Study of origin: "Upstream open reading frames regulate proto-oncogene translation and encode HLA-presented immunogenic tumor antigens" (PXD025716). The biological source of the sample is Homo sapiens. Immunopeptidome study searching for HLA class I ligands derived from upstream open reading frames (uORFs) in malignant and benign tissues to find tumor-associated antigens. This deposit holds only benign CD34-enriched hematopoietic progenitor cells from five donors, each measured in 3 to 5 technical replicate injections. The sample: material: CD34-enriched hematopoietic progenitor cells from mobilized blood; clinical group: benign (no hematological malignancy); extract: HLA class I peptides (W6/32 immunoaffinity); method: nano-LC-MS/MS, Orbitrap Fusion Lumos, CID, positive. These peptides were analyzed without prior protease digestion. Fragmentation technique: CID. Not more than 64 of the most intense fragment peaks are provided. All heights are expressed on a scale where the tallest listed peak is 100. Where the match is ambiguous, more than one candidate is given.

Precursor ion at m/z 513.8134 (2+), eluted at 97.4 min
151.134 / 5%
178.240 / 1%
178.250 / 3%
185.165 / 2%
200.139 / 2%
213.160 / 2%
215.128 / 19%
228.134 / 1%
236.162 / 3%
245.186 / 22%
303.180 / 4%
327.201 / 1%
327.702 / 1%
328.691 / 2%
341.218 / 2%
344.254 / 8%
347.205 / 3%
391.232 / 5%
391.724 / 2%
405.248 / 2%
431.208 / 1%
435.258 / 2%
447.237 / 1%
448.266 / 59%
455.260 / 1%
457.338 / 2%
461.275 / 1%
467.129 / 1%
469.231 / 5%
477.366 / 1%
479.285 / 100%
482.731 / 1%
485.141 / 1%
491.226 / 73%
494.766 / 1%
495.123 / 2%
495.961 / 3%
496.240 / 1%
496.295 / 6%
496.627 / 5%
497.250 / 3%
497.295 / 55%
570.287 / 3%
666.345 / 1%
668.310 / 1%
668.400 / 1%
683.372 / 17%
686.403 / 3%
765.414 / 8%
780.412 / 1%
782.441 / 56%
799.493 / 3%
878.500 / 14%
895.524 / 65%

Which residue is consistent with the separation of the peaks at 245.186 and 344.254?
The spacing comes out at 99.068. That corresponds to valine (V), residue mass 99.068.

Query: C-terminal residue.
The residue is leucine or isoleucine (L/I).

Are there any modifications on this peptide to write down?
No, none to report.

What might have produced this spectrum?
{"NLLNDIVIL": "99%"}

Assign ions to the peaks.
200.139 a2, 228.134 b2, 245.186 y2, 341.218 b3, 344.254 y3, 455.260 b4, 457.338 y4, 570.287 b5, 666.345 b6-NH3, 668.400 y6-H2O, 683.372 b6, 686.403 y6, 765.414 b7-NH3, 782.441 b7, 799.493 y7, 878.500 b8-NH3, 895.524 b8

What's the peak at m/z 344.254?
m/z 344.254 = y3; the last 3 residues (VIL), charge 1+.